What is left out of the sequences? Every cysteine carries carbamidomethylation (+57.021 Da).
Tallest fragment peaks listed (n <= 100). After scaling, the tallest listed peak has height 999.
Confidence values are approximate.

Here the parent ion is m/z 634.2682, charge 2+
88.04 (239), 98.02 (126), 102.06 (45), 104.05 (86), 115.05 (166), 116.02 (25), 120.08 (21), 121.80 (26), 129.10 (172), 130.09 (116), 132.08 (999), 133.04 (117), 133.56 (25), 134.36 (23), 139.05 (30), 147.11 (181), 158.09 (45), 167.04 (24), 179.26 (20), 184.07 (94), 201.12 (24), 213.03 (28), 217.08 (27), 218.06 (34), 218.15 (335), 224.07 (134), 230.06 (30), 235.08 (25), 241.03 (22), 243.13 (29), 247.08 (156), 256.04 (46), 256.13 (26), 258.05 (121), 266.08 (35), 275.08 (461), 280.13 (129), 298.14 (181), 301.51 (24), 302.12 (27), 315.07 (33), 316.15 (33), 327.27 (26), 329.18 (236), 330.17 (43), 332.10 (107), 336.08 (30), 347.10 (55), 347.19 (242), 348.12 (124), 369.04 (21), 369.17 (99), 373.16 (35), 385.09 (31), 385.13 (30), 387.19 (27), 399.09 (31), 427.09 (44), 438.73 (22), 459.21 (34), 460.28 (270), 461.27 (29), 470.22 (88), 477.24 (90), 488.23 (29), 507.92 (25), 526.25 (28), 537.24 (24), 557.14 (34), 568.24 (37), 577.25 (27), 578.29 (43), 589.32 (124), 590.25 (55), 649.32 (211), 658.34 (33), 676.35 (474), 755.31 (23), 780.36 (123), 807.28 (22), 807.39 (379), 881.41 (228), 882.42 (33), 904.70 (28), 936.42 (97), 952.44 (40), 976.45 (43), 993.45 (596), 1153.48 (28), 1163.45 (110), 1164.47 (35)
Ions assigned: [(102.06, "Imm-E"), (104.05, "Imm-M"), (129.10, "y1-H2O"), (130.09, "y1-NH3"), (133.04, "Imm-C(cam)"), (147.11, "y1"), (201.12, "y2-NH3"), (217.08, "SE internal"), (218.06, "CG internal"), (218.15, "y2"), (243.13, "EI internal"), (247.08, "a2"), (258.05, "b2-NH3"), (275.08, "b2"), (315.07, "b3-NH3"), (329.18, "y3-H2O"), (330.17, "y3-NH3"), (332.10, "b3"), (347.10, "CGE internal"), (347.19, "y3"), (348.12, "EMS internal"), (459.21, "SEIE internal"), (460.28, "y4"), (488.23, "y9-H2O^2"), (568.24, "y10-H2O^2"), (577.25, "y10^2"), (589.32, "y5"), (658.34, "y6-H2O"), (676.35, "y6"), (807.39, "y7"), (936.42, "y8"), (993.45, "y9"), (1153.48, "y10")]
Possible peptides:
* NCGEMSEIEAK (confidence 70%)
* NCGQ[Deamidated]MSEIEAK (confidence 20%)
More than one peptide fits the precursor and some of the fragments.

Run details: Sample species: Homo sapiens. Omental adipose tissue proteins were digested, 15 µg loaded per run, and analysed by label-free LC-MS/MS on a Q Exactive. Recorded for this sample: material: omental adipose tissue; method: label-free, Q Exactive. Protein cleavage by trypsin. The fragmentation method was HCD.